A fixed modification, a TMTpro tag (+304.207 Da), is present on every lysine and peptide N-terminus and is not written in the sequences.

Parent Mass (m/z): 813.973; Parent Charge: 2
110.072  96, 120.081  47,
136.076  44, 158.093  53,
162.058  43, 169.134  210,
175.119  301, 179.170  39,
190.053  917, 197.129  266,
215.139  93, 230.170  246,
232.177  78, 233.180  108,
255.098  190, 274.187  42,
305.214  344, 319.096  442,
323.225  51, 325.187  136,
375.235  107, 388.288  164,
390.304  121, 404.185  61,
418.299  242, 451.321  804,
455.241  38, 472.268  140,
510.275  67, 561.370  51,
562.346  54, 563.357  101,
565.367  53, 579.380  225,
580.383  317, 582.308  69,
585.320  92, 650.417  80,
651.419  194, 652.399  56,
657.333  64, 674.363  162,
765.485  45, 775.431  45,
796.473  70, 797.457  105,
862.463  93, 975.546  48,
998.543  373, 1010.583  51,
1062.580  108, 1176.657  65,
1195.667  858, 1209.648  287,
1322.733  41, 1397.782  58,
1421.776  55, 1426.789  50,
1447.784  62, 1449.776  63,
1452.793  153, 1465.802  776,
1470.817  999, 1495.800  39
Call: IFSLSGTLETVR (prob. 0.90)
Mods: only the fixed ones; Elemental formula: C67[13C]7H124N16[15N]2O22; Monoisotopic mass: 1625.9313 Da; Matched intensity: 18%; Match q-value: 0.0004; Stretches of unproven order: G6-T7, L8-E9
Peak annotations:
ion	m/z
imm. F	120.081
y1-NH3	158.093
y1	175.119
y2	274.187
cleaved tag	305.214
y3	375.235
a1	390.304
b1	418.299
b2	565.367
b3	652.399
b4	765.485
y7	775.431
y8	862.463
y9	975.546
b7	1010.583
y10	1062.580
y11	1209.648

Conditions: Sample species: Homo sapiens. Protease: trypsin. The spectra were recorded on Q Exactive HF-X. Fragment m/z values are singly charged equivalents where a charge could be assigned, and as recorded otherwise.